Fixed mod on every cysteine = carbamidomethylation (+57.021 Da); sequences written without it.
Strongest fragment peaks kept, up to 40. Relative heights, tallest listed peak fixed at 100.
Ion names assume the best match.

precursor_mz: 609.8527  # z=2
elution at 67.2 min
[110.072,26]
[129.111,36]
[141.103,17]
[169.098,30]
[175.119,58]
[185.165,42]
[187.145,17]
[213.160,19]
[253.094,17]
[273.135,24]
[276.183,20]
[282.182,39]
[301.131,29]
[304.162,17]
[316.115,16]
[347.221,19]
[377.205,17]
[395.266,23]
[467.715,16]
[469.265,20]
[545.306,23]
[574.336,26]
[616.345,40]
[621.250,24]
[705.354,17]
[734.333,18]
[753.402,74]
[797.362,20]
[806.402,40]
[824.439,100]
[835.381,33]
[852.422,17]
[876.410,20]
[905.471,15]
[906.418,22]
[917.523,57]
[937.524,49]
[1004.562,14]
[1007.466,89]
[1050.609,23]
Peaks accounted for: 175.119 [y1] | 545.306 [y5] | 616.345 [y6] | 753.402 [y7] | 377.205 [y7(2+)] | 824.439 [y8] | 937.524 [y9] | 469.265 [y9(2+)] | 1050.609 [y10] | 574.336 [y11(2+)] | 169.098 [b2] | 282.182 [b3] | 395.266 [b4] | 141.103 [a2] | 110.072 [imm. H]
Ranked matches:
1. APIIAHAAALDR (99%)
Mods: none; Precursor error: +2.3 ppm; Bond coverage: 8 of 11; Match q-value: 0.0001; From protein: Beta-lactamase-like domain protein (RHE_PF00279, Q2JZ17); Location: 87-98; Organism: Rhizobium etli; Precursor neutral mass: 1217.691 Da
Likely interfering peptide: DAEVTSLSGGER (2+), giving 304.162 [y2] | 316.115 [b3] | 705.354 [y7] | 806.402 [y8] | 905.471 [y9]

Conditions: The sample material stems from Rhizobium etli CFN 42. Experimental condition: strain: CFN42; material: free-living cells; setting: free-living culture; time: 6 h growth; medium: minimal medium with ammonium chloride and succinate. The peptides come from proteins digested with trypsin. Measured on LTQ (HCD).